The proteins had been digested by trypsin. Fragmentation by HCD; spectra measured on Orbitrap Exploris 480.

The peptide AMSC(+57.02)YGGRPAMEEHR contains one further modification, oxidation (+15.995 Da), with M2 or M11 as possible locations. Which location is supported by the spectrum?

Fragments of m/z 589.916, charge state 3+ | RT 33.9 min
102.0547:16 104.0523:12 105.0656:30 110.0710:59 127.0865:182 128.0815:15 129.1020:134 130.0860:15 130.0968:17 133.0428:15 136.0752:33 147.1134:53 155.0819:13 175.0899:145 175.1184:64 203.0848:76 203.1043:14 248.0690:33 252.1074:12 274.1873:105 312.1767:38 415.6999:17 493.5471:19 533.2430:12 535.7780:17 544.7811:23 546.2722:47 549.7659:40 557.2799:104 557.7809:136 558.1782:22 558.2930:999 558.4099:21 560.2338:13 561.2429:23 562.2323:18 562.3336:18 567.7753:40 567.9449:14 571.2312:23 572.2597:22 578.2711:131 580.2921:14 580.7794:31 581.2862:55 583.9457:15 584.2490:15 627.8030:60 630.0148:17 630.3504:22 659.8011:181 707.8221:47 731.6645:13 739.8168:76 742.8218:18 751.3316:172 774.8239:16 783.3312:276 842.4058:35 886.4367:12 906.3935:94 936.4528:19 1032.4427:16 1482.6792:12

When tested against y10^2+ at 578.2711, y11^2+ at 659.8011 and y13^2+ at 783.3312, the placement at M11 holds and the placement at M2 does not. The peptide is AMSC(+57.02)YGGRPAM(+15.99)EEHR, with the modification on M11.

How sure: 0.99
Peak assignments:
y13^2+	783.3312
y11^2+	659.8011
y13-CH4SO^2+	751.3316
a2	175.0899
y10^2+	578.2711
b2	203.0848
y12^2+	739.8168
y1	175.1184
y11-CH4SO^2+	627.8030
immonium H	110.0710
y12-CH4SO^2+	707.8221
y10-CH4SO^2+	546.2722
y9^2+	549.7659
y2	312.1767
immonium Y	136.0752
y12^3+	493.5471
immonium E	102.0547
y13-NH3^2+	774.8239
immonium C(cam)	133.0428
precursor-NH3^3+	584.2490
immonium M	104.0523